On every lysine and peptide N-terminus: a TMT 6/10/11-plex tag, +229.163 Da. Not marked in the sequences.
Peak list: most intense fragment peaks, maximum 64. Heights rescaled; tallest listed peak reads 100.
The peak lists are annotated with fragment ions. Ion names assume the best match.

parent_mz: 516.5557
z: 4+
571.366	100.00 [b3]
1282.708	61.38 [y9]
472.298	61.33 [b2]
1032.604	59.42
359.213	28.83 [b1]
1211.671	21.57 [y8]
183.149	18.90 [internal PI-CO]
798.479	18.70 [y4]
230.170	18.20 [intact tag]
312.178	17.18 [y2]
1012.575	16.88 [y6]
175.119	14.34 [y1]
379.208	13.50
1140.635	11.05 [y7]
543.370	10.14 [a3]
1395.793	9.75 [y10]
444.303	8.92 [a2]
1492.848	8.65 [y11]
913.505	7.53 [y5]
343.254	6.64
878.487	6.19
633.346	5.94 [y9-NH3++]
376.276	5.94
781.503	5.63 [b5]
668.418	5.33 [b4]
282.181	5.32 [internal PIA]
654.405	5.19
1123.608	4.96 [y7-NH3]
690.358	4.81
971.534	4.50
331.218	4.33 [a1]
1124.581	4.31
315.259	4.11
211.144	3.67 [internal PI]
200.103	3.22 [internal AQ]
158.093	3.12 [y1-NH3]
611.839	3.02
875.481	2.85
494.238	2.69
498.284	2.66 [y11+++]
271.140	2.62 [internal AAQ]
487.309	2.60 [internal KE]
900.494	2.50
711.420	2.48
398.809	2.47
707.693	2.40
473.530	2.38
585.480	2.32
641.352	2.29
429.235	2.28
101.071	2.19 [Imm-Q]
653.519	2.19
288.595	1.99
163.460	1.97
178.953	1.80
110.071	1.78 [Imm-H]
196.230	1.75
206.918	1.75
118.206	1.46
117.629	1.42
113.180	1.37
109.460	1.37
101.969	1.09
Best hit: ELVPIAAQVDKEHR - confident
Mods: only the fixed ones | Error: -0.2 ppm | Cleavages seen: 12 of 13 | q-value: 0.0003 | Source protein: Short-chain specific acyl-CoA dehydrogenase, mitochondrial (ACADS, A0A8C0TBL4) | Residues the ladder does not order: K11-E12

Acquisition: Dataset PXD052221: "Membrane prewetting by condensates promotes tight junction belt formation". The sample originates from Canis lupus familiaris. Experimental condition: strain: MDCK-II. Protease for the digest: trypsin. Spectra were acquired on Orbitrap Fusion Lumos.